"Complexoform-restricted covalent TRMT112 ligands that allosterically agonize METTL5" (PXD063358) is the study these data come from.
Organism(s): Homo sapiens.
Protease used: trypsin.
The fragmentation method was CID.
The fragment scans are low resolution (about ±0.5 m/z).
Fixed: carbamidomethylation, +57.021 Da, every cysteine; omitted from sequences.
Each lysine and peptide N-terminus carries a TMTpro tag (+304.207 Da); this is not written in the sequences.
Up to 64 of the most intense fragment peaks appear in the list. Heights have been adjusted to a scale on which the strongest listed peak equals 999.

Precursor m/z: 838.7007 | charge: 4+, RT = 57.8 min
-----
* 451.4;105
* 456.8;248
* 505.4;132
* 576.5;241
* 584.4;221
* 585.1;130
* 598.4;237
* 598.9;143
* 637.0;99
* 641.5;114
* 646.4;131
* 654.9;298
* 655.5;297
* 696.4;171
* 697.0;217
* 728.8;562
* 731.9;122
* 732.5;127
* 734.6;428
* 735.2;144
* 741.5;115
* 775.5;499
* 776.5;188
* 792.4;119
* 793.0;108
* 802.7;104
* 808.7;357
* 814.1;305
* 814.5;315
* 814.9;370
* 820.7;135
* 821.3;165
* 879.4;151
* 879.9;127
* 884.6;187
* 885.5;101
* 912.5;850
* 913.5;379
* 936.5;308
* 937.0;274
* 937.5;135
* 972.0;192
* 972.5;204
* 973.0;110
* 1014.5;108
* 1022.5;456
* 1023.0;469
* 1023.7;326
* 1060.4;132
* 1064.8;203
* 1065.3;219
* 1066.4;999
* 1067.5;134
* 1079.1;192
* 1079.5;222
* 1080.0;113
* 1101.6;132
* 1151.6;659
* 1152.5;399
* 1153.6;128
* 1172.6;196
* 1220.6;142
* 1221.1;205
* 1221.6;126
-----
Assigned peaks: 912.5: b5+ | 1151.6: y7+ | 775.5: b4+ | 1023.0: y13++ | 734.6: b14+++ | 1152.5: y7+ 13C | 913.5: b5+ 13C | 814.5: y16+++ | 936.5: y11++ | 654.9: b8++ | 456.8: b5++ | 576.5: y7++ | 598.4: b7++ | 972.5: y12++ | 1079.1: y14++ | 776.5: b4+ 13C | 879.4: y10++ | 1220.6: y16++ | 505.4: b6++ or a2+ | 646.4: b3+ | 451.4: y1+
Putative peptide: EVLEHPWITANSSKPSNCQNK (prob. 0.99)
Mods: only the fixed ones
Formula: C128[13C]21H238N34[15N]6O44S
Theoretical neutral mass: 3350.7863 Da
Mass error: -3.8 ppm
Matched intensity: 42%
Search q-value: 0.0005
Source protein: Aurora kinase A (AURKA, O14965)
Residues: 376-396
Observed mass: 3350.774 Da